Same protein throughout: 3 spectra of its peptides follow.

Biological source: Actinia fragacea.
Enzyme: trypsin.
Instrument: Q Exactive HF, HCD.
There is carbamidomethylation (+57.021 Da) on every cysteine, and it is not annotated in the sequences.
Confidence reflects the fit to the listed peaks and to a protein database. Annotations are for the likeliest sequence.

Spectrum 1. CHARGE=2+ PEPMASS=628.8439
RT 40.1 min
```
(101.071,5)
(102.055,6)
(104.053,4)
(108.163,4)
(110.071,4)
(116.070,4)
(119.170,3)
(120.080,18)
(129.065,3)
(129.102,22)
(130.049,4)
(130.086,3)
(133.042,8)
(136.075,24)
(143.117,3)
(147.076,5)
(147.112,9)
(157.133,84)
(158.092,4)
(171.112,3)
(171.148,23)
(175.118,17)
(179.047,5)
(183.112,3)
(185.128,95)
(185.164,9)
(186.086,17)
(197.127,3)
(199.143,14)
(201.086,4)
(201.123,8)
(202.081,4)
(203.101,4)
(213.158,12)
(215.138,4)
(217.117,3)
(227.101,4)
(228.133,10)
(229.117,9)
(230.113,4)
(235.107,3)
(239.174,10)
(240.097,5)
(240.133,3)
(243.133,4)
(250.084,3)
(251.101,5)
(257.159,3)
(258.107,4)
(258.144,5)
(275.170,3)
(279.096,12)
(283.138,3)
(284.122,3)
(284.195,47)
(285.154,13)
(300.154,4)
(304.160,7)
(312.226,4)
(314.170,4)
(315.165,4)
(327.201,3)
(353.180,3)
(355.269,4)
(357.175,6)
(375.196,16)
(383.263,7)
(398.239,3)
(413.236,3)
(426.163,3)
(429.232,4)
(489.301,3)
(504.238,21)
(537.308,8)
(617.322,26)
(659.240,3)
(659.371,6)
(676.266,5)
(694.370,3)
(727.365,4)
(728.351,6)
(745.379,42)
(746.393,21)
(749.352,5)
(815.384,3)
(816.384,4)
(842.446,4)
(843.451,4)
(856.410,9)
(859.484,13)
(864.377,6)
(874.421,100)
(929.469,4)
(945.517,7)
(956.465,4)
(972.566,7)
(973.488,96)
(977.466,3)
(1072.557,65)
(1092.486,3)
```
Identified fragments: y1 +R (175.12); y2 +E (304.16); y3 +A (375.20); y4 +E (504.24); y5 +L (617.32); y6 +Q (745.38); y7 +E (874.42); y8 +V (973.49); y9 +V (1072.56); b2 +AI (185.13); b3 +V (284.20); b4 +V (383.26); y1-NH3 (158.09); y6-H2O (727.37); y6-NH3 (728.35); y7-H2O (856.41); y8-NH3 (956.47); a2 (157.13); a4 (355.27); internal VV-CO (171.15); internal IV-CO (185.16); internal VV (199.14); internal EA (201.09); internal VE-CO (201.12); internal IV (213.16); internal LE-CO (215.14); internal VE (229.12); internal EQ-CO (230.11); internal EQ-H2O (240.10); internal LE (243.13); internal EQ (258.11); internal IVV (312.23); internal LEA (314.17); internal VEQ (357.18); immonium Q (101.07); immonium E (102.06)
Call: AIVVEQLEAER
Estimated confidence: 99%

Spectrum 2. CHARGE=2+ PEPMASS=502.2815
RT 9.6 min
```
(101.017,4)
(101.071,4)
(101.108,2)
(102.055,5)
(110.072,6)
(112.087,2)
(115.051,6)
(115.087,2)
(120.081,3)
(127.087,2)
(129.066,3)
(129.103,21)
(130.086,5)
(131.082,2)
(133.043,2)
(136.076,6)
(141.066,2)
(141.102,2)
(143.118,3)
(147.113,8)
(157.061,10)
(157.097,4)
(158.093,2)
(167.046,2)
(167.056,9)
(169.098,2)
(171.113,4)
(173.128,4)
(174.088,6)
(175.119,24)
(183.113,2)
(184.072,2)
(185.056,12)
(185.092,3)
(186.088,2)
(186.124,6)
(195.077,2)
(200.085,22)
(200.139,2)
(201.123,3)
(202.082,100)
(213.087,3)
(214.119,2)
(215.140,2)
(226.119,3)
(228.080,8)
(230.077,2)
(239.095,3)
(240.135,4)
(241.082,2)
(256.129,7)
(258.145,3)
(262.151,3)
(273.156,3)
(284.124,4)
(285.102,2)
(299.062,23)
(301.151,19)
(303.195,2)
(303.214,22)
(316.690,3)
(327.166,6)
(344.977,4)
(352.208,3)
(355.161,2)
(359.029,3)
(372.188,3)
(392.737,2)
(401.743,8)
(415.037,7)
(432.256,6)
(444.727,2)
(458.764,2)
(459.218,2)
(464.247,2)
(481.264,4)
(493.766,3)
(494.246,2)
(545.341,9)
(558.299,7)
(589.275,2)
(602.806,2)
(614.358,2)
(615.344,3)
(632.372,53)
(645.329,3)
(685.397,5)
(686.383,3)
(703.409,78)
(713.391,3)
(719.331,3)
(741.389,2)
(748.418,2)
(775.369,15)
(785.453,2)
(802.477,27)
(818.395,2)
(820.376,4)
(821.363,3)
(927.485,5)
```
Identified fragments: y1 +R (175.12); y2 +K (303.21); y3 +E (432.26); y4 +L (545.34); y5 +S (632.37); y5 2+ (316.69); y6 +A (703.41); y6 2+ (352.21); y7 +V (802.48); y7 2+ (401.74); y8 2+ +N (458.76); b2 +SN (202.08); b3 +V (301.15); b4 +A (372.19); b5 +S (459.22); y1-NH3 (158.09); y5-H2O (614.36); y5-NH3 (615.34); y6-H2O (685.40); y6-NH3 (686.38); y7-NH3 (785.45); y7-H2O 2+ (392.74); b2-H2O (184.07); b2-NH3 (185.06); b3-NH3 (284.12); b4-NH3 (355.16); a2 (174.09); a3 (273.16); precursor-NH3 2+ (493.77); internal VA-CO (143.12); internal VA (171.11); internal SL-CO (173.13); internal SL-H2O (183.11); internal NV-CO (186.12); internal SL (201.12); internal NV (214.12); internal EK-H2O (240.14); internal EK (258.15); immonium K (101.11); immonium E (102.06); immonium R-NH3 (112.09)
Call: SNVASLEKR
Estimated confidence: 99%

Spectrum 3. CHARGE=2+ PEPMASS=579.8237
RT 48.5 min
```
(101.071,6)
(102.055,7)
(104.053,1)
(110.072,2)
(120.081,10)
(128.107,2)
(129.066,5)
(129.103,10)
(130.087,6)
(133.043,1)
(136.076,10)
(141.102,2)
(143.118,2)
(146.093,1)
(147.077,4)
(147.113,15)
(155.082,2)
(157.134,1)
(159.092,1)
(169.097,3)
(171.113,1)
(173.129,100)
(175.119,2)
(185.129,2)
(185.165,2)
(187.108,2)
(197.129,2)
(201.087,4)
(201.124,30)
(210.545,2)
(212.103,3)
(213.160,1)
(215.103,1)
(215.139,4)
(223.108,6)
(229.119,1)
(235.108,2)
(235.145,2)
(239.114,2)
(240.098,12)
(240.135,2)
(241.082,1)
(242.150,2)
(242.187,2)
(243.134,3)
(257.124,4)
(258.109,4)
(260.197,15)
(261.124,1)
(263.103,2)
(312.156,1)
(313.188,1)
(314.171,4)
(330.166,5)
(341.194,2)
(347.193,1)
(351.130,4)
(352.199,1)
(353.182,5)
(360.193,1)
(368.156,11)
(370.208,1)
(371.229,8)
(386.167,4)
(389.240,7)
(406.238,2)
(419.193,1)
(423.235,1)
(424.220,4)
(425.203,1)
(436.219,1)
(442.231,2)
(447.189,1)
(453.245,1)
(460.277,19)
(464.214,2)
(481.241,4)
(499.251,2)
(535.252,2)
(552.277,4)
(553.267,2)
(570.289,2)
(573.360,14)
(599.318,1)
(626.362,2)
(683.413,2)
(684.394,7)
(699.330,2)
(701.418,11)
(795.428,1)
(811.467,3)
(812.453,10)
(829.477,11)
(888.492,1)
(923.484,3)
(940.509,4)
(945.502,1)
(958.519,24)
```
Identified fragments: y1 +K (147.11); y2 +L (260.20); y3 +E (389.24); y4 +A (460.28); y5 +L (573.36); y6 +Q (701.42); y7 +Q (829.48); y8 +E (958.52); b2 +SL (201.12); b3 +E (330.17); y1-H2O (129.10); y1-NH3 (130.09); y2-H2O (242.19); y3-H2O (371.23); y6-H2O (683.41); y6-NH3 (684.39); y7-H2O (811.47); y7-NH3 (812.45); y7-H2O 2+ (406.24); y8-H2O (940.51); b3-H2O (312.16); a2 (173.13); internal LA-CO (157.13); internal LA (185.13); internal AE (201.09); internal LE-CO (215.14); internal EQ-H2O (240.10); internal QL (242.15); internal LE (243.13); internal QQ (257.12); internal EQ (258.11); internal QLA (313.19); internal LAE (314.17); internal EQQ-H2O (368.16); internal QQL (370.21); internal EQQ (386.17); internal QLAE (442.23); internal LEQQ (499.25); immonium Q (101.07); immonium E (102.06)
Call: SLEQQLAELK
Estimated confidence: 99%

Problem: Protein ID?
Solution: Myosin-10-like (LOC116307794, A0A6P8J216, Actinia tenebrosa).